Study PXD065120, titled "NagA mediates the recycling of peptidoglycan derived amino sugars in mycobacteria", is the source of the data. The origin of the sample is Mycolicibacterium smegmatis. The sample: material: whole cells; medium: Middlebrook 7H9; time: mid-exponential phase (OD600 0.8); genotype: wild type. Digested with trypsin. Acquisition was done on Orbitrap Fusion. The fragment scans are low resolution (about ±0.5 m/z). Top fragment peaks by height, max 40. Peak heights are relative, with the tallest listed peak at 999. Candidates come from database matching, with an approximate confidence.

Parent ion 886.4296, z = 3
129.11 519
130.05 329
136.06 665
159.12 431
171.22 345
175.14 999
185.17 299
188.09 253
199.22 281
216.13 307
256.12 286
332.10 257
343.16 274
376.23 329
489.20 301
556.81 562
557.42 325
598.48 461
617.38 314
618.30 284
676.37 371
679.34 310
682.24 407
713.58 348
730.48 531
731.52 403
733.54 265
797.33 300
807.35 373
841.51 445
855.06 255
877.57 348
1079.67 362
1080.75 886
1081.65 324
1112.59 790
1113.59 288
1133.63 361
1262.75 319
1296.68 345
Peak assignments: a1 = 129.11 | immonium Y = 136.06 | immonium W = 159.12 | y1 = 175.14 | b3^2 = 185.17 | b2 = 256.12 | b5 = 598.48 | y5 = 679.34 | b6 = 713.58 | y6 = 807.35 | b8 = 841.51 | y9 = 1112.59 | y9 iso1 = 1113.59 | b10 = 1133.63 | b11 = 1262.75
Proposed peptide: RVLNDDGAYEEPWPAHKELFDR
Assignment confidence: high, 99%
Modifications: none
Formula: C119H173N33O37
Theoretical neutral mass: 2656.2670 Da
Precursor error: -0.0 ppm
Intensity explained: 43%
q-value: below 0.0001
From protein: Enoyl-CoA hydratase (MSMEG_5639, A0R3Y5)
Location: 197-218
Species: Mycolicibacterium smegmatis
Order not shown by the fragments: R1-V2, N4-D5, G7-A8, Y9-E10, P12-W13, P14-H16, E18-D21